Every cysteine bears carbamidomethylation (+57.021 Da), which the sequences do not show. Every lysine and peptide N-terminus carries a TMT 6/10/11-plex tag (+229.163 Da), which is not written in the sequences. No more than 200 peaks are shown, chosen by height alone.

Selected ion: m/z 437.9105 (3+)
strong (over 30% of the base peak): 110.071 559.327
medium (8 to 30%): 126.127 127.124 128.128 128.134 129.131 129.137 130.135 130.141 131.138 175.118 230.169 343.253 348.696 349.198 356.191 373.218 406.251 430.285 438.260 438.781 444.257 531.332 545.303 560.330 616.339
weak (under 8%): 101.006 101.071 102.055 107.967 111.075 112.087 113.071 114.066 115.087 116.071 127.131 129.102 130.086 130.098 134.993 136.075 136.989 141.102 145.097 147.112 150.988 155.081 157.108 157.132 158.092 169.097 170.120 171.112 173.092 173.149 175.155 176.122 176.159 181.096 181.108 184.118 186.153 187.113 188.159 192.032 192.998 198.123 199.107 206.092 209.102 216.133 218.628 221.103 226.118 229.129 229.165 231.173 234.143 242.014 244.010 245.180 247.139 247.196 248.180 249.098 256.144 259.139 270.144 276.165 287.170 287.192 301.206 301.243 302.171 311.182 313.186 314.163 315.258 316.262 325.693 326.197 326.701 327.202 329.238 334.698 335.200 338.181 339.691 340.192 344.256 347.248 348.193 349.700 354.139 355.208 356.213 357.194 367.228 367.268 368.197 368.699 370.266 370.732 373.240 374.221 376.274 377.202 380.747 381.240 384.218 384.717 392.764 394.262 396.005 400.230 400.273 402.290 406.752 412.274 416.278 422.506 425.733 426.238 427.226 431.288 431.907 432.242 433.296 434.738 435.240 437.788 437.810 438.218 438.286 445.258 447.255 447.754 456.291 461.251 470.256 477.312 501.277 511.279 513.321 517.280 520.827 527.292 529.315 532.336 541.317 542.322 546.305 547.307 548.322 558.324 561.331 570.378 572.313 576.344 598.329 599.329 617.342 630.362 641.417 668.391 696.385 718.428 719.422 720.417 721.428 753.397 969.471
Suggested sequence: LSEHATAPTR
Assignment confidence: secure
Modified residues: only the fixed ones
Precursor mass error: -3.7 ppm
Matched intensity: 78%
Protein match: Deoxyuridine 5'-triphosphate nucleotidohydrolase (Dut, Q9CQ43)
Protein positions: 29-38
Protein's organism: Mus musculus
Order taken from the database: none
Peaks accounted for:
175.118 y(1)
276.165 y(2)
373.218 y(3)
187.113 y(3)^2+
444.257 y(4)
545.303 y(5)
616.339 y(6)
753.397 y(7)
377.202 y(7)^2+
969.471 y(9)
343.253 b(1)
430.285 b(2)
559.327 b(3)
696.385 b(4)
348.696 b(4)^2+
384.218 b(5)^2+
434.738 b(6)^2+
470.256 b(7)^2+
157.108 y(1)-H2O
158.092 y(1)-NH3
259.139 y(2)-NH3
355.208 y(3)-H2O
356.191 y(3)-NH3
427.226 y(4)-NH3
527.292 y(5)-H2O
598.329 y(6)-H2O
368.197 y(7)-H2O^2+
412.274 b(2)-H2O
541.317 b(3)-H2O
339.691 b(4)-H2O^2+
425.733 b(6)-H2O^2+
461.251 b(7)-H2O^2+
315.258 a(1)
402.290 a(2)
531.332 a(3)
668.391 a(4)
431.907 parent-H2O^3+
141.102 internal-AP-CO
145.097 internal-AT-CO
155.081 internal-AT-H2O
169.097 internal-AP
171.112 internal-PT-CO
173.092 internal-AT
181.096 internal-PT-H2O
181.108 internal-HA-CO
199.107 internal-PT
209.102 internal-HA
270.144 internal-TAP
354.139 internal-SEH
102.055 imm E
110.071 imm H
112.087 imm R-NH3
230.169 intact tag
126.127 reporter ion
127.124 reporter ion
127.131 reporter ion
128.128 reporter ion
128.134 reporter ion
129.131 reporter ion
129.137 reporter ion
130.135 reporter ion
130.141 reporter ion
131.138 reporter ion
111.075 imm H iso1
176.122 y(1) iso1
231.173 intact tag iso1
316.262 a(1) iso1
340.192 b(4)-H2O^2+ iso1
344.256 b(1) iso1
349.198 b(4)^2+ iso1
349.700 b(4)^2+ iso2
357.194 y(3)-NH3 iso1
374.221 y(3) iso1
384.717 b(5)^2+ iso1
426.238 b(6)-H2O^2+ iso1
431.288 b(2) iso1
435.240 b(6)^2+ iso1
445.258 y(4) iso1
532.336 a(3) iso1
542.322 b(3)-H2O iso1
546.305 y(5) iso1
547.307 y(5) iso2
560.330 b(3) iso1
561.331 b(3) iso2
599.329 y(6)-H2O iso1
617.342 y(6) iso1

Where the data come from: Origin (species): Mus musculus. Digestion: trypsin. Acquired on Q Exactive Plus with HCD.